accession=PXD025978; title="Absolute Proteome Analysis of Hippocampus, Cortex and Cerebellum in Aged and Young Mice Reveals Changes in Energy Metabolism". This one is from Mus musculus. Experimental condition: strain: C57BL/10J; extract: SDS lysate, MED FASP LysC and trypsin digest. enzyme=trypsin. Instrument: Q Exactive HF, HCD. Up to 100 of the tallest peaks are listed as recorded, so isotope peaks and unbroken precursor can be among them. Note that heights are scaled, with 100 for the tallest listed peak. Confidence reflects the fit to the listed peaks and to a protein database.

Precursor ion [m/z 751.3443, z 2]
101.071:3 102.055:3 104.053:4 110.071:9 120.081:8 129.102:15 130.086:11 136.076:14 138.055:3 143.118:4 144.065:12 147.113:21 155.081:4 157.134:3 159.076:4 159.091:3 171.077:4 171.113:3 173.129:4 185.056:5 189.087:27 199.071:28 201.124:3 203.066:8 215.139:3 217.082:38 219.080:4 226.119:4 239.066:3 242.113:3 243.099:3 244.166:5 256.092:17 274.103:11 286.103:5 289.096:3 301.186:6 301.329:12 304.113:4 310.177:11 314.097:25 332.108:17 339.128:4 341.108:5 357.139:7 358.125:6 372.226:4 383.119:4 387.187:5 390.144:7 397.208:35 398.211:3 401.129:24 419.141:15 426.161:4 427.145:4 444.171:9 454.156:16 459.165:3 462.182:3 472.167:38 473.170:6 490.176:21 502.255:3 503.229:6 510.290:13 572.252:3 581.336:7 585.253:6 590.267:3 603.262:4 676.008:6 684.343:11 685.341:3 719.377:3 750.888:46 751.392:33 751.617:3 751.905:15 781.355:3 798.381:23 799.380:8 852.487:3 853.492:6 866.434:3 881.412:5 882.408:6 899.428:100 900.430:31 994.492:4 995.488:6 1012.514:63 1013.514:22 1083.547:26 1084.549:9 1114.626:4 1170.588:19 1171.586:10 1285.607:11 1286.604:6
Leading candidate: DTDSAITNCALSYK
How sure: almost certain
PTMs: none; Chemical formula: C62H100N16O25S; Share of listed intensity explained: 72%; Bond coverage: 11 of 13; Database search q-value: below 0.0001; Taxon: Mus musculus; Neutral mass: 1500.674 Da; Order not shown by the fragments: D1-T2, C9-A10
Ions assigned:
y1-H2O+	129.102
y1-NH3+	130.086
Y immonium	136.076
y1+	147.113
internal SA	159.076
internal LS-CO	173.129
internal DS-H2O	185.056
a2+	189.087
b2-H2O+	199.071
internal LS	201.124
internal DS	203.066
internal IT	215.139
b2+	217.082
internal DSA-H2O	256.092
internal DSA	274.103
internal NCA	289.096
a3+	304.113
y2+	310.177
b3-H2O+	314.097
b3+	332.108
internal DSAI	387.187
internal TNCA	390.144
y3+	397.208
y3+ M+1	398.211
b4-H2O+	401.129
b4+	419.141
a5+	462.182
b5-H2O+	472.167
b5-H2O+ M+1	473.170
b5+	490.176
y4+	510.290
b6-H2O+	585.253
b6+	603.262
y6+	684.343
y6+ M+1	685.341
y7-NH3+	781.355
y7+	798.381
y7+ M+1	799.380
y8-H2O+	881.412
y8-NH3+	882.408
y8+	899.428
y8+ M+1	900.430
y9-H2O+	994.492
y9-NH3+	995.488
y9+	1012.514
y9+ M+1	1013.514
y10+	1083.547
y10+ M+1	1084.549
y11+	1170.588
y11+ M+1	1171.586
y12+	1285.607
y12+ M+1	1286.604